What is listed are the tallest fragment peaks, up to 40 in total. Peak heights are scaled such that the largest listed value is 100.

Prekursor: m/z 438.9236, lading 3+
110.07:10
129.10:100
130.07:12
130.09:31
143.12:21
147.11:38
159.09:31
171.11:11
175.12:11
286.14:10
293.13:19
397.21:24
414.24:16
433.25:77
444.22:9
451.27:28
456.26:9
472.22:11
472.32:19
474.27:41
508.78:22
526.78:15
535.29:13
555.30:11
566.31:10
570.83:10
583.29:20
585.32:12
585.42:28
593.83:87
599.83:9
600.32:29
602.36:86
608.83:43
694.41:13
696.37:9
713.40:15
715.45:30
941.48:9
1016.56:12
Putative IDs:
1) KGLDWIKNNVK: 99%
Modified residues: none | Elemental formula: C60H99N17O16 | Monoisotopic mass: 1313.7456 Da | Explained intensity: 79% | Backbone bonds with an ion: 8 of 10 | Precursor neutral mass: 1313.749 Da
Fragment ions: 147.11 = y1 | 474.27 = y4 | 602.36 = y5 | 715.45 = y6 | 451.27 = y7++ | 1016.56 = y8 | 508.78 = y8++ | 593.83 = y10++ | 414.24 = b4 | 600.32 = b5 | 713.40 = b6 | 535.29 = b9++ | 129.10 = y1-H2O | 130.09 = y1-NH3 | 456.26 = y4-H2O | 585.32 = y10-NH3++ | 397.21 = b4-NH3 | 583.29 = b5-NH3 | 696.37 = b6-NH3 | 526.78 = b9-NH3++ | 433.25 = p-NH3+++ | 143.12 = int GL-CO | 171.11 = int GL | 286.14 = int GLD | 472.22 = int GLDW | 159.09 = immonium W

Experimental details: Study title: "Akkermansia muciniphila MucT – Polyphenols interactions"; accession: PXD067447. Sample source (organism): Akkermansia muciniphila ATCC BAA-835. Sample details: strain: MucT (ATCC BAA-835); material: cells; medium: basal medium; treatment: vehicle control; time: 21 h. Protease used: trypsin. MS2 spectra: HCD, acquired on Orbitrap Exploris 480.